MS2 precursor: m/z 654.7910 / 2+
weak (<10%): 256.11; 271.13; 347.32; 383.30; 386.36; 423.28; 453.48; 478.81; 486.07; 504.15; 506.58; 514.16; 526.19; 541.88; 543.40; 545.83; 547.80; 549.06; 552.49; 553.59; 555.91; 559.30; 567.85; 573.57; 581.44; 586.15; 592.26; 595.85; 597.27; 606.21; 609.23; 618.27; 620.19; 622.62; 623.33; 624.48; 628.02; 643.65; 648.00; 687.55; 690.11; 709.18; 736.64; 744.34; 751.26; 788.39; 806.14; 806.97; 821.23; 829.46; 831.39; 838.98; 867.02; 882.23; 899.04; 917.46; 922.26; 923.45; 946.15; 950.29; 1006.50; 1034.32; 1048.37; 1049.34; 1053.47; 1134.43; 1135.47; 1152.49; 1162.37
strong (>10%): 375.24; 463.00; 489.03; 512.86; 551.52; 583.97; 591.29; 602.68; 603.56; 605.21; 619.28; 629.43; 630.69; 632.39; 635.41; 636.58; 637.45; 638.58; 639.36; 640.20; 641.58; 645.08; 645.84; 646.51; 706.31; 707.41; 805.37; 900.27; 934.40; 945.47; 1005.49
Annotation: y4 = 463.00, y6 +NE = 706.31, y7 +V = 805.37, y8 +E = 934.40, y9 +A = 1005.49, y10 2+ +E = 567.85, b4 = 375.24, b5 +E = 504.15, b9 = 917.46, b10 +M = 1048.37, b11 +N = 1162.37, y7-NH3 = 788.39, b5-H2O = 486.07, b9-NH3 = 900.27, precursor-H2O 2+ = 645.84, y6 M+1 = 707.41, y9 M+1 = 1006.50, b10 M+1 = 1049.34
Putative peptide: SSEAEVNEAMNK (confidence 0.99)
Modifications: none
Elemental formula: C51H85N15O23S
Protein match: RRM domain-containing protein (KP509_20G084200, A0A8T2SJ09)
Location: 246-257
Measured neutral mass: 1307.567 Da

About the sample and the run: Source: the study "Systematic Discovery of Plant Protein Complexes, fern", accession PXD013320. Organism of origin: Ceratopteris richardii. Sample details: run type: fraction series; material: frond extract; extract: native extract, size exclusion chromatography. Enzymatic digestion was performed using trypsin. The experiment used Orbitrap Fusion as its mass spectrometer. Low-resolution MS/MS; allow 0.5 m/z on fragment masses.